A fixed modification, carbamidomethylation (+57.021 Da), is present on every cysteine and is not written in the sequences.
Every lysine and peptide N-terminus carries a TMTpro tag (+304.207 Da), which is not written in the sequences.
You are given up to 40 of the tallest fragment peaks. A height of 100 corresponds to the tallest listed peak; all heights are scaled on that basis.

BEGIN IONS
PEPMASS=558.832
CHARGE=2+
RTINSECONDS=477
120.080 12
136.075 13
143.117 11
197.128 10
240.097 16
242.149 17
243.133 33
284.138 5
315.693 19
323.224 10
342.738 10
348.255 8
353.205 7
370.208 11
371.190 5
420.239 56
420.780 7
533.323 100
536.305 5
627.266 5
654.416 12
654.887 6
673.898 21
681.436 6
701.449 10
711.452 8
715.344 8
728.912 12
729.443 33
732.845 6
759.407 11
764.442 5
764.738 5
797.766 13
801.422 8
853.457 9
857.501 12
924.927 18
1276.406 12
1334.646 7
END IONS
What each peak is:
b1: 420.239
b2: 533.323
b4: 729.443
b5: 857.501
y2-H2O: 242.149
y2-NH3: 243.133
y3-H2O: 370.208
y3-NH3: 371.190
a4: 701.449
int. PV: 197.128
Candidate: DIPVQQI [0.95]
Molecular formula: C44[13C]7H86N10[15N]2O15
Intensity explained: 49%
Bonds covered: 4 of 6
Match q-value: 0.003
Source protein: Sacsin (SACS, Q9NZJ4)
Peptide ends: one end was not made by the enzyme

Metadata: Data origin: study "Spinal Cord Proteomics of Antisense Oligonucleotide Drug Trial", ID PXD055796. Derived from Homo sapiens. Experimental condition: run type: fraction series; material: spinal cord tissue; extract: high-pH reversed-phase peptide fraction; fraction: 58. The peptides result from digestion with trypsin. Instrument used: Orbitrap Astral. Fragmentation used: HCD.